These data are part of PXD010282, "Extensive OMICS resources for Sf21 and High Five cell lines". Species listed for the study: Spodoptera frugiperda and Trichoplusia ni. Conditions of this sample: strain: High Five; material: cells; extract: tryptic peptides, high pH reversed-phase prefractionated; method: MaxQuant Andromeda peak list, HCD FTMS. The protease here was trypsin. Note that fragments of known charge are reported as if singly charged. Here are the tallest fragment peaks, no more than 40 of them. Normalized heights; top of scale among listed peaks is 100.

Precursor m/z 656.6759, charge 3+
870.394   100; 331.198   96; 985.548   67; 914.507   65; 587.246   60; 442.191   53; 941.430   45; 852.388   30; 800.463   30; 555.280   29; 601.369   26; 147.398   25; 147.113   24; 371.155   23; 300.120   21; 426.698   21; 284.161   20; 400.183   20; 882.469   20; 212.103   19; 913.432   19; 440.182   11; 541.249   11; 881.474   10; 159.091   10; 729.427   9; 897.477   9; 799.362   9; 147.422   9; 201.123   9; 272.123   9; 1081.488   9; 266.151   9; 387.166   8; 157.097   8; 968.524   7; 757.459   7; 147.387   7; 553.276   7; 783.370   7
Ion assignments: 147.113 = y1; 159.091 = imm(W); 201.123 = SI internal; 266.151 = PVS-H2O internal; 272.123 = AEA internal; 284.161 = PVS internal; 387.166 = b3; 587.246 = b5; 601.369 = y5; 729.427 = y6; 783.370 = b7; 800.463 = y7; 852.388 = b8-H2O; 870.394 = b8; 882.469 = y17-H2O^2; 897.477 = y8-NH3; 914.507 = y8; 968.524 = y9-NH3; 985.548 = y9
Candidates, best first:
#1 WAEAEPVSIANAQNVQLK, probability 0.99
Precursor mass error: -2.7 ppm | Share of listed intensity explained: 53% | Cleavages seen: 10 of 17 | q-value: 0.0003 | Species: Trichoplusia ni